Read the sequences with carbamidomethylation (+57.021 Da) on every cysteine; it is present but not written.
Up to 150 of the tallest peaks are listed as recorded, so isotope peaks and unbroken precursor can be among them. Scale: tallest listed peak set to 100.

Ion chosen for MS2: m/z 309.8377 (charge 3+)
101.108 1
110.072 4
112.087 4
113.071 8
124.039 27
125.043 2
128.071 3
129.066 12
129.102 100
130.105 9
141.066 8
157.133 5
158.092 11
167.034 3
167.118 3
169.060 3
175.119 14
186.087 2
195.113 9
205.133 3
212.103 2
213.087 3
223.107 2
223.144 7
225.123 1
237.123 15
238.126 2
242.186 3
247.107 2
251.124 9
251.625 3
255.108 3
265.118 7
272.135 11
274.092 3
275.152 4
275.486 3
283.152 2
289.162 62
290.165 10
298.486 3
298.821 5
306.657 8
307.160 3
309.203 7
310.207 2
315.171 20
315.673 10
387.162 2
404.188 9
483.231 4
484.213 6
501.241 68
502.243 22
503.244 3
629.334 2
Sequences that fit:
#1 NALKPDNR | very high
Modifications: none
Chemical formula: C38H66N14O13
Matched intensity: 53%
Cleavage: one end was not made by the enzyme
Peak assignments:
501.241 y4
289.162 y2
502.243 y4 M+1
315.171 y5^2
175.119 y1
158.092 a2
272.135 y2-17
315.673 y5^2 M+1
290.165 y2 M+1
251.124 y4^2
404.188 y3
306.657 y5-17^2
484.213 y4-17
112.087 imm(R-17)
483.231 y4-18
251.625 y4^2 M+1
213.087 int PD
242.186 int LK
503.244 y4 M+2
205.133 b4-18^2
307.160 y5-17^2 M+1
169.060 b2-17
629.334 y5
186.087 b2
387.162 y3-17
101.108 imm(K)

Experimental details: Protein digestion was performed with trypsin.